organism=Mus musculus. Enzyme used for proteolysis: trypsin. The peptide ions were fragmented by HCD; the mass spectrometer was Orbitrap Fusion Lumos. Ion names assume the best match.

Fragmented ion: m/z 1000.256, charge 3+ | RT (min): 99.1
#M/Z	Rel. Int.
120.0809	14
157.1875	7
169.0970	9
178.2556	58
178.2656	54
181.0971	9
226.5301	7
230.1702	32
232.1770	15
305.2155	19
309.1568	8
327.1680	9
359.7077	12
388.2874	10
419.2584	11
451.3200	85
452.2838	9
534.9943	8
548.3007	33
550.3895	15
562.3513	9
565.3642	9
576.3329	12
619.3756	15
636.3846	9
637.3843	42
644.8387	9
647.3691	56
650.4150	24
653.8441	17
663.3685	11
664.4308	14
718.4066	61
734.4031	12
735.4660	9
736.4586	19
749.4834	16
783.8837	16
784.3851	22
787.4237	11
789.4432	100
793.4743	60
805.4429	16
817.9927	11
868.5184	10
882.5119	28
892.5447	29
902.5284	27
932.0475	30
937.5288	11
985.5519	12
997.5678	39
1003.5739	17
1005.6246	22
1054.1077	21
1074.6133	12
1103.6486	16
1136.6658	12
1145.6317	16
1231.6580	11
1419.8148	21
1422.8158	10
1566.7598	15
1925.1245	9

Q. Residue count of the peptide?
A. Residues: 21.

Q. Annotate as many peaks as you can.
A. 305.2155 cleaved tag, 419.2584 b1, 451.3200 y1, 548.3007 b2, 562.3513 y2-H2O, 619.3756 a3, 637.3843 y3, 647.3691 b3, 718.4066 b4, 736.4586 y4, 789.4432 b5, 793.4743 y5, 817.9927 b11(2+), 882.5119 b12(2+), 892.5447 y6, 902.5284 b6, 932.0475 b13(2+), 997.5678 b14(2+), 1003.5739 b7, 1005.6246 y7, 1054.1077 b15(2+), 1074.6133 b8, 1103.6486 b16(2+), 1136.6658 y8, 1925.1245 y13

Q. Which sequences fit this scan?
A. [TMTpro]-NEVAALTAAGK[TMTpro]EVMIVGVGEK[TMTpro] [0.99]

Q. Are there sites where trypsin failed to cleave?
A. 1, after K11.

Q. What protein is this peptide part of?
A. ATP synthase F(1) complex subunit gamma, mitochondrial (Atp5f1c, Q91VR2), residues 116 to 136.